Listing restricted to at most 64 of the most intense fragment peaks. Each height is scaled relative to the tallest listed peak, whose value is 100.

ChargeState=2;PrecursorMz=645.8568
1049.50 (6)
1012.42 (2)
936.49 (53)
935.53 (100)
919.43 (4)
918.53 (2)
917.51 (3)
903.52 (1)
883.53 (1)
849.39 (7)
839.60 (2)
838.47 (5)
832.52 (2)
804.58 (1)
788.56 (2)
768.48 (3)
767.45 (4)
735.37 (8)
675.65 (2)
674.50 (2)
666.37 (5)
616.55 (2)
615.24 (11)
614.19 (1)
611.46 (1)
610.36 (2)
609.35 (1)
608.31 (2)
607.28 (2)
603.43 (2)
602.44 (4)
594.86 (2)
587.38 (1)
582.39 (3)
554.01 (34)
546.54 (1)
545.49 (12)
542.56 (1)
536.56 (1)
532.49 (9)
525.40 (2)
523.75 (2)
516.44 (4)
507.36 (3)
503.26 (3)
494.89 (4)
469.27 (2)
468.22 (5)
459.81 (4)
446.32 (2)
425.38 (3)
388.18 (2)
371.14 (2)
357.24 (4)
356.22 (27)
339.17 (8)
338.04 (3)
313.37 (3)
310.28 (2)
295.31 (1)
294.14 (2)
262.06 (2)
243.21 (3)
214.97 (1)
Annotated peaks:
388.18: y3 +QIK
503.26: y4 +D
666.37: y5 +Y
767.45: y6 +T
838.47: y7 +A
935.53: y8 +P
468.22: y8^2
554.01: y9^2 +K[Carbamyl]
356.22: b3 +LAK[Carbamyl]
903.52: b8
243.21: y2-17
917.51: y8-18
339.17: b3-17
507.36: b5-17
425.38: a4
357.24: b3 M+1
768.48: y6 M+1
839.60: y7 M+1
936.49: y8 M+1
First choice: LAK[Carbamyl]PATYDQIK
Conf.: 0.85
PTMs: carbamylation on K3 | Precursor error: +0.8 ppm | Explained intensity: 67% | Cleavages seen: 7 of 10 | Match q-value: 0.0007

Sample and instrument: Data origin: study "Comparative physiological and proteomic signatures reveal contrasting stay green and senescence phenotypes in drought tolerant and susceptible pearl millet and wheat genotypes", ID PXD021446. Species in the dataset: Triticum aestivum and [Pennisetum] glaucum subsp. monodii. Experimental condition: extract: total protein, SDS-PAGE pre-fractionated, in-gel tryptic digest. Peptides were generated by digestion with trypsin. The peptide ions were fragmented by CID; the mass spectrometer was LTQ Orbitrap Elite. Expect fragment mass errors of up to 0.5 m/z.